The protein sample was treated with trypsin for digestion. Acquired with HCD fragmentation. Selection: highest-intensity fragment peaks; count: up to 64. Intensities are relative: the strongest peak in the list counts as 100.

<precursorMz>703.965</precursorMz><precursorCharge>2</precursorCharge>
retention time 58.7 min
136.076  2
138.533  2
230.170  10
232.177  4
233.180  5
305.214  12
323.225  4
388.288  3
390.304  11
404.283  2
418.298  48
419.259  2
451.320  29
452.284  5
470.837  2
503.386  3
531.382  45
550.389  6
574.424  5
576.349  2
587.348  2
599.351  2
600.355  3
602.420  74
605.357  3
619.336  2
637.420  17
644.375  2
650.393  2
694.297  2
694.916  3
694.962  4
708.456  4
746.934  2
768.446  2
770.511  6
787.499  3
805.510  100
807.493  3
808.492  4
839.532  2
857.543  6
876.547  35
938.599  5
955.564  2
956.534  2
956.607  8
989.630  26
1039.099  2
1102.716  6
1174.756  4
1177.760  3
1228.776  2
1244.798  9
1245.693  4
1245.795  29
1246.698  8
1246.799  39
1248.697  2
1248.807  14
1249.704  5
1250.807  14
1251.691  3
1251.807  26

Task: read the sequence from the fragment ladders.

The precursor m/z of 703.965 at charge 2+ translates to a neutral mass of 1405.915 Da.

y series, read from the C-terminus, beginning at water plus a proton (19.018):
y1 451.320: +432.302 = K(+304.21)
y2 550.389: +99.069 = V
y3 637.420: +87.031 = S
y4 708.456: +71.036 = A
y5 805.510: +97.054 = P
y6 876.547: +71.037 = A
y7 989.630: +113.083 = L/I
From the last y ion to the whole peptide (MH+): 417.29 = L/I with the terminal +304.21

Starting from a proton (1.007), the b series reads from the N-terminus:
b1 418.298: +417.291 = L/I with the terminal +304.21
b2 531.382: +113.084 = L/I
b3 602.420: +71.038 = A
b5 770.511: +168.091 = a mass that would fit A + P
b6 857.543: +87.032 = S
b7 956.607: +99.064 = V
End of the b ladder to MH+ - H2O: 432.31 = K(+304.21)

Record: peptide (tmtpro)-LLAPASVK(tmtpro), matched; mass 1405.915 Da, calculated. Caveat: nothing in these steps tells L from I.

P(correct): 0.99
Ion assignments: y5 (805.510), b3 (602.420), b1 (418.298), b2 (531.382), y6 (876.547), y1 (451.320), y7 (989.630), y3 (637.420), whole tag (305.214), a1 (390.304), b7 (956.607), y2 (550.389), b6 (857.543), b5 (770.511), b7-H2O (938.599), a3 (574.424), y4 (708.456), precursor-H2O^2 (694.962), y5-H2O (787.499), a2 (503.386), b6-H2O (839.532)